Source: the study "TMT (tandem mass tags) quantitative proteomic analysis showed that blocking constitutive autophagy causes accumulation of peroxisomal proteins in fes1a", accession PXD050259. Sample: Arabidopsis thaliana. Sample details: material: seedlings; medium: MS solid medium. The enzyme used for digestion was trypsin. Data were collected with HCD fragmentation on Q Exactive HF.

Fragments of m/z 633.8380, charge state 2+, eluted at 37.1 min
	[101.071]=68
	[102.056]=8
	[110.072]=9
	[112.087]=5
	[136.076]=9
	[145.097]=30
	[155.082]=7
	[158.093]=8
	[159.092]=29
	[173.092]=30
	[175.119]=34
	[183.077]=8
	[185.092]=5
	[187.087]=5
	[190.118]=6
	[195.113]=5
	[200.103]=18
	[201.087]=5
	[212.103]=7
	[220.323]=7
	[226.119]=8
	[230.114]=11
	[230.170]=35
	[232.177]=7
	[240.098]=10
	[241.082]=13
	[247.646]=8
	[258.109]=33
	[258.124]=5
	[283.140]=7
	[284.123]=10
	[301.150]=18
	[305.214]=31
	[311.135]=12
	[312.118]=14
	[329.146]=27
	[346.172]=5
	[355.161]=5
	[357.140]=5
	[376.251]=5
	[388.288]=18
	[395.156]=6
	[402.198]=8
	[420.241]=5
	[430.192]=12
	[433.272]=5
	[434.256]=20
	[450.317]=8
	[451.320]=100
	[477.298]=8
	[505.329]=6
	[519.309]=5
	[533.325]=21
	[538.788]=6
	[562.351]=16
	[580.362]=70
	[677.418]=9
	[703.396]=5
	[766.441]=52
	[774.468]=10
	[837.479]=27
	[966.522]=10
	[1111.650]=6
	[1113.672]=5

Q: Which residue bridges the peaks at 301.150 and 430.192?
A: The difference is 129.042, which corresponds to glutamate (E), residue mass 129.043.

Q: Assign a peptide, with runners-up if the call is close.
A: TAQEAWEK(tmtpro) (99%)

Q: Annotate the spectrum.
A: 101.071 immonium Q, 102.056 immonium E, 145.097 a2, 155.082 b2-H2O, 159.092 immonium W, 173.092 b2, 183.077 int(EA-H2O), 200.103 int(AQ), 201.087 int(EA), 230.114 int(QE-CO), 240.098 int(QE-H2O), 258.109 int(QE), 258.124 int(AW), 283.140 b3-H2O, 284.123 b3-NH3, 301.150 b3, 305.214 cleaved tag, 311.135 int(AQE-H2O), 329.146 int(AQE), 402.198 a4, 430.192 b4, 451.320 y1, 538.788 y6-H2O 2+, 562.351 y2-H2O, 580.362 y2, 766.441 y3, 837.479 y4, 966.522 y5

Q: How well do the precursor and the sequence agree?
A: Taking 633.8361 as the calculated m/z, the error equals +3.0 ppm.

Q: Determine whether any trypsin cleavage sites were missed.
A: Zero missed sites.

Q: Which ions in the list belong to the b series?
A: b2, b3 and b4.

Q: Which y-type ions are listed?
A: y1, y2, y3, y4 and y5.